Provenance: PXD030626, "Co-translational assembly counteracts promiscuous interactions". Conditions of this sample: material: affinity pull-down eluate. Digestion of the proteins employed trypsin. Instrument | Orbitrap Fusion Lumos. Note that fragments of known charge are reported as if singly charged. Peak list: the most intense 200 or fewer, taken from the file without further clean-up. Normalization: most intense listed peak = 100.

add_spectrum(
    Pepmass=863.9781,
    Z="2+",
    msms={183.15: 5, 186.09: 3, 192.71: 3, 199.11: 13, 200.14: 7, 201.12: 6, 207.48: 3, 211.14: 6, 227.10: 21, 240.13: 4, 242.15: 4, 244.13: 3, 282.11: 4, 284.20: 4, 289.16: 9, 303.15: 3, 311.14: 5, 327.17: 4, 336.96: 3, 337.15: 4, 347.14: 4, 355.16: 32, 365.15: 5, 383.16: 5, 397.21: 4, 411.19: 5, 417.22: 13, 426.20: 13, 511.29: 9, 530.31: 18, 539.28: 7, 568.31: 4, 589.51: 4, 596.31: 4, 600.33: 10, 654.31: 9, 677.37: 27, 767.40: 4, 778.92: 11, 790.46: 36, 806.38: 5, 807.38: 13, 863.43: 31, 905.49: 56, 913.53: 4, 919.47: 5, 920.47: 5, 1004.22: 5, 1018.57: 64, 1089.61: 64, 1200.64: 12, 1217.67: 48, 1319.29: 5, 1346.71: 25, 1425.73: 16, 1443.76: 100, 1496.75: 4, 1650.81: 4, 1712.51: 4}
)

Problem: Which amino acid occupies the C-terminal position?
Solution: R, arginine.

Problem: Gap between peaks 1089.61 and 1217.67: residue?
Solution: A gap of 128.06 fits glutamine (Q), residue mass 128.06.

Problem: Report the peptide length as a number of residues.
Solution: Length: 15 residues.

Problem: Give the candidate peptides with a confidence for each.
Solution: LGLPEQALDLFLQNR
Probability: 0.99
Other contenders: none close

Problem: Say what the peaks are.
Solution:
- y2+, 289.16
- y3+, 417.22
- y4+, 530.31
- y5+, 677.37
- y6+, 790.46
- y7+, 905.49
- y8+, 1018.57
- y9+, 1089.61
- y10+, 1217.67
- y11+, 1346.71
- y12+, 1443.76
- y13++, 778.92
- b3+, 284.20
- y10-NH3+, 1200.64
- y10-H2O++, 600.33
- b9-NH3+, 920.47
- int. LP-CO, 183.15
- int. PE-CO, 199.11
- int. LP, 211.14
- int. PE, 227.10
- int. LQ, 242.15
- int. PEQ-H2O, 337.15
- int. PEQ, 355.16
- int. GLPE, 397.21
- int. PEQA, 426.20
- int. PEQAL, 539.28
- int. PEQALD, 654.31

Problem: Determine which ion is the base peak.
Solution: The signal at m/z 1443.76 corresponds to y12+, namely the last 12 residues (PEQALDLFLQNR), charge 1+.

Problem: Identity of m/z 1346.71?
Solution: Ion: y11+. m/z: 1346.71. Corresponds to the last 11 residues (EQALDLFLQNR), charge 1+.